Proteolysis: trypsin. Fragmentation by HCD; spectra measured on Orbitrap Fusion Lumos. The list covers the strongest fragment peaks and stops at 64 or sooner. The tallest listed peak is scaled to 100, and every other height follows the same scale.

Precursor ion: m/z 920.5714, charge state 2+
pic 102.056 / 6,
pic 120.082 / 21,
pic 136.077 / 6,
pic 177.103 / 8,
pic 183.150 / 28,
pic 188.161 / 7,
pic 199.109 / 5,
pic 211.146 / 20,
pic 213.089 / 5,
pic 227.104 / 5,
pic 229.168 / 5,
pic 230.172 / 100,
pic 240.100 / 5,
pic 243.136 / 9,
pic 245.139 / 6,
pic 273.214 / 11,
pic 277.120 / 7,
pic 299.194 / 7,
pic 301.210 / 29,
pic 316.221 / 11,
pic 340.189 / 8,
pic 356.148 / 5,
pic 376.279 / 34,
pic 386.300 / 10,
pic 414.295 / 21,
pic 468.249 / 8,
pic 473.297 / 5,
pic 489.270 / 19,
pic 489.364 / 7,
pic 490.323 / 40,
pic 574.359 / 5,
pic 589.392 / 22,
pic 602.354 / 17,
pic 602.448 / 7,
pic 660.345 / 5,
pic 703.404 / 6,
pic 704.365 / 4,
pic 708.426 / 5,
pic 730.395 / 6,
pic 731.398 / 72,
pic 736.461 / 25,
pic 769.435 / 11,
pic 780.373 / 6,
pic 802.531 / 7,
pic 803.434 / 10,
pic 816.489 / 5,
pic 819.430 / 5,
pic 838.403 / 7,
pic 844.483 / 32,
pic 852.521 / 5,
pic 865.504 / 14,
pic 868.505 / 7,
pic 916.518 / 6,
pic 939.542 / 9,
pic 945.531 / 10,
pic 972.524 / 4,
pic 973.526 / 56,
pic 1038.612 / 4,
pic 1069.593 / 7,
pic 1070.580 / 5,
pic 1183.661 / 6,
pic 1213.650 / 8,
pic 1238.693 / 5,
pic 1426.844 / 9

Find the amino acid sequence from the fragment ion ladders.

Taking the precursor at m/z 920.5714 with its charge of 2+, we get a neutral mass of 1839.128 Da.

y series, read from the C-terminus, beginning at water plus a proton (19.018):
y1 376.279: +357.261 = K(+229.16)
y2 489.364: +113.085 = L/I
y3 602.448: +113.084 = L/I
y5 802.531: +200.083 = tentatively A + E, order unknown
y? 1426.844: +624.313 = an unread stretch
From the last y ion to the intact peptide (MH+): 413.29 = tentatively A + L/I, after taking off the terminal +229.16, order unknown

Reading from the N-terminal end, the b series starts at a proton (1.007):
b1 301.210: +300.203 = A with the terminal +229.16
b2 414.295: +113.085 = L/I
b? 769.435: +355.140 = an unread stretch
b? 868.505: +99.070 = V
b? 939.542: +71.037 = A
b? 1038.612: +99.070 = V
b? 1238.693: +200.081 = tentatively A + E, order unknown
Final b -> MH+ less water: 583.43 = an unread stretch

That gives (tmt)-AL(355.140 Da)VAV(200.081 Da)LLK(tmt); these steps do not settle the rest. Any L could be I.

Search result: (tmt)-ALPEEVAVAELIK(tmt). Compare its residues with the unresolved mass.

355.140 Da is PEE, whose residues add up to 355.138.
200.081 Da is AE, whose residues add up to 200.080.
The peptide's calculated mass is 1839.112 Da.

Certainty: 99%
Peaks accounted for:
imm E 102.056
cleaved tag 230.172
a1 273.214
b1 301.210
y1 376.279
a2 386.300
b2 414.295
y2 489.364
y3 602.448
b5 769.435
y5 802.531
b6 868.505
b7 939.542
b8 1038.612
b10 1238.693
y11 1426.844